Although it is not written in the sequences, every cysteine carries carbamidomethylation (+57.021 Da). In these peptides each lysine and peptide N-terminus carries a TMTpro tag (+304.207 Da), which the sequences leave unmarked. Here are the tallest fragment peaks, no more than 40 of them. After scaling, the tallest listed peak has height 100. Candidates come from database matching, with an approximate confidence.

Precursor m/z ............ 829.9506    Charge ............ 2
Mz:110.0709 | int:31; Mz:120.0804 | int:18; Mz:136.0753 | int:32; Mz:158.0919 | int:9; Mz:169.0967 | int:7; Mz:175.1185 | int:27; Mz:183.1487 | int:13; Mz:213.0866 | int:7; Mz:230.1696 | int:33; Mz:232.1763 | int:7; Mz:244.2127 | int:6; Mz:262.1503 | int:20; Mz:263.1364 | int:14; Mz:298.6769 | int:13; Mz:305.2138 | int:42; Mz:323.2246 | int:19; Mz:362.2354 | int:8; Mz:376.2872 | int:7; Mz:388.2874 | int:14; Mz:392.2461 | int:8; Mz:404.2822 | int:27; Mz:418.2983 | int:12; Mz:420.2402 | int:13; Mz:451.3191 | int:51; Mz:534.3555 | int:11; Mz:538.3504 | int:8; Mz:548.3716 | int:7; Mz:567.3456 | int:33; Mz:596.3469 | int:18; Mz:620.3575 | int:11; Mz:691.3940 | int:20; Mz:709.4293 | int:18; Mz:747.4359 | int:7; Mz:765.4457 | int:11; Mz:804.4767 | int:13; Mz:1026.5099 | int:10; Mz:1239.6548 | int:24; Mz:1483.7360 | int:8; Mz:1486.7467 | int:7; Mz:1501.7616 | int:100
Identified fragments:
y1 175.1185
y2 262.1503
y11 1239.6548
b1 420.2402
b3 620.3575
b4 691.3940
b5 804.4767
y1-NH3 158.0919
a1 392.2461
imm. Y 136.0753
cleaved tag 305.2138
Putative peptide: DTVAIYLTSESR (99%)
Formula: C66[13C]7H120N16[15N]2O25
Error: +1.1 ppm
Intensity explained: 29%
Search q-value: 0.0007
Order not fixed by the main ion series: T2-V3, Y6-E10

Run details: The sample comes from Mus musculus. Experimental condition: material: chondrocytes; extract: total protein (unenriched); fraction: 01. Digestion of the proteins employed trypsin. MS instrument: Orbitrap Fusion Lumos.